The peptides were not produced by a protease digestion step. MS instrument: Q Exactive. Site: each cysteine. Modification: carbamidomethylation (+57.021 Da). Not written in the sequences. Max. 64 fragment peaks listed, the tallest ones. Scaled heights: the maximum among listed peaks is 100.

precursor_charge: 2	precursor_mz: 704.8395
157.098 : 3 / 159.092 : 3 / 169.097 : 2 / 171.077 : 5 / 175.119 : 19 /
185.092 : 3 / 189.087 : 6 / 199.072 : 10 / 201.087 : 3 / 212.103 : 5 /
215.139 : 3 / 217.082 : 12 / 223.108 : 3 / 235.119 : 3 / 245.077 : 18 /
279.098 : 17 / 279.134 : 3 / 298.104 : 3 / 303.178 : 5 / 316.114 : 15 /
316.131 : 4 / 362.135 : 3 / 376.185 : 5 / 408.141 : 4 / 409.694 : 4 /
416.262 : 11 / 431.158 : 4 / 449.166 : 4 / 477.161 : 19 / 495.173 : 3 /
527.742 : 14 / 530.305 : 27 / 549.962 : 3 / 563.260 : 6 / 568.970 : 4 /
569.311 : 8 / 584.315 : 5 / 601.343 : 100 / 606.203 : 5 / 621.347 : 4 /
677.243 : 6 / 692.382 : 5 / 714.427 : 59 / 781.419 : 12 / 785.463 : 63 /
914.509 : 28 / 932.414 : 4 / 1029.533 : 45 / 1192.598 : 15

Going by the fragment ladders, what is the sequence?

From precursor m/z 704.8395 and charge 2+, the neutral mass comes to 1407.664 Da.

y ions in order from the C-terminus, measured from water plus a proton (19.018):
y1 175.119: +156.101 = R
y2 303.178: +128.059 = Q
y3 416.262: +113.084 = L/I
y4 530.305: +114.043 = N
y5 601.343: +71.038 = A
y6 714.427: +113.084 = L/I
y7 785.463: +71.036 = A
y8 914.509: +129.046 = E
y9 1029.533: +115.024 = D
y10 1192.598: +163.065 = Y
Going from the last y ion to the whole peptide (MH+): 216.07 = maybe D + T, or E + S; order not shown

b series, N-terminal residue first, counted from a proton (1.007):
b2 217.082: +216.075 = maybe D + T, or E + S; order not shown
b4 495.173: +278.091 = maybe D + Y, or F + M, or M + M(+15.99); order not shown

Together the steps give <216.075>YDEALANLQR, with each open stretch written as its mass. Leu and Ile weigh the same, so both are written L.

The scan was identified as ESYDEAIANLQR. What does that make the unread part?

ES weighs 216.075, for the gap of 216.075.
The peptide's calculated mass is 1407.663 Da.

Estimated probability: 0.99
Fragment matches:
175.12 y(1)
189.09 a(2)
199.07 b(2)-H2O
201.09 internal EA
217.08 b(2)
245.08 internal DE
279.10 internal YD
298.10 internal DEA-H2O
303.18 y(2)
316.11 internal DEA
362.14 b(3)-H2O
408.14 internal YDE
416.26 y(3)
477.16 b(4)-H2O
495.17 b(4)
530.31 y(4)
584.32 y(5)-NH3
601.34 y(5)
606.20 b(5)-H2O
677.24 b(6)-H2O
714.43 y(6)
785.46 y(7)
914.51 y(8)
1029.53 y(9)
1192.60 y(10)